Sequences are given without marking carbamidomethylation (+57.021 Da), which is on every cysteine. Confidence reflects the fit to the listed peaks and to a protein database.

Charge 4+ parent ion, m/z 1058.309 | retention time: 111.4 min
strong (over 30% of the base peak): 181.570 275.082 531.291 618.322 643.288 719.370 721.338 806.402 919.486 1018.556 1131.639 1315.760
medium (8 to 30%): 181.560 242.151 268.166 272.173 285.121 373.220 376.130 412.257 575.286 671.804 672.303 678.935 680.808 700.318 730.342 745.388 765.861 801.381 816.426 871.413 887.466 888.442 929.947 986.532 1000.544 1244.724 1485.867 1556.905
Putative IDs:
- NCTPK[Acetyl]PTSTTETVAASAVAAVFEQK[Acetyl]AK[Acetyl]AIIVLSTSGTTPR | high, 90%
PTMs: acetylation on K5, acetylation on K25 and acetylation on K27 | Chemical formula: C183H305N49O63S | Calculated monoisotopic mass: 4229.1890 Da | Explained intensity: 84% | Cleavages seen: 21 of 39 | From protein: Pyruvate kinase 1 (CDC19, P00549) | Location: 370-409 | Measured neutral mass: 4229.207 Da | Residues the ladder does not order: N1-C2, P4-K5, P6-T12, S16-V18, A19-K25, G36-T37, P39-R40
Peak identities:
int. K[Acetyl]A: 242.151
int. PK[Acetyl]: 268.166
y_2: 272.173
b_2: 275.082
y_3: 373.220
b_3: 376.130
int. K[Acetyl]AK[Acetyl]: 412.257
y_5: 531.291
int. FEQK[Acetyl]: 575.286
y_6: 618.322
b_5: 643.288
b_12-H2O++: 671.804
b_12-H2O++ isotope: 672.303
b_12++: 680.808
y_7: 719.370
b_13-H2O++: 721.338
b_13++: 730.342
b_14++: 765.861
b_15++: 801.381
y_8: 806.402
b_17-H2O++: 871.413
y_9: 919.486
b_18++: 929.947
y_10-H2O: 1000.544
y_10: 1018.556
y_11: 1131.639
y_12: 1244.724
y_13: 1315.760
y_14: 1485.867
y_15: 1556.905

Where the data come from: This one is from Saccharomyces cerevisiae. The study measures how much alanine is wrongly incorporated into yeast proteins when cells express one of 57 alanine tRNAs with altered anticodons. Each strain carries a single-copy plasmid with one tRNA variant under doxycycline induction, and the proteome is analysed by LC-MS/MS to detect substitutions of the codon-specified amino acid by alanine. Recorded for this sample: material: cells; medium: medium lacking leucine and uracil. The digestion used trypsin. Spectra were acquired by HCD fragmentation; the instrument was Orbitrap Eclipse.